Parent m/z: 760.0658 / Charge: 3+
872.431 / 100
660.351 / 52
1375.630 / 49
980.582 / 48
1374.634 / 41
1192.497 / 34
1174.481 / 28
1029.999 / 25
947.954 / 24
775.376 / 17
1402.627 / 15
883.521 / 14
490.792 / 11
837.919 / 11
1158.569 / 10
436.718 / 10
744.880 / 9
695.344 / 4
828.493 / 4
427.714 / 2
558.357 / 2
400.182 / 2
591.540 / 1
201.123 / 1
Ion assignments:
201.123,b2
490.792,y9 2+
558.357,y5
883.521,y8
980.582,y9
Possible sequences:
1. SIMYIAGYPSNTPPEVLLQGK (confidence 60%)
2. none of these (confidence 40%)
Measured neutral mass: 2277.176 Da

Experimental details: Enzymatic digestion was performed using trypsin. These spectra were measured on Q Exactive.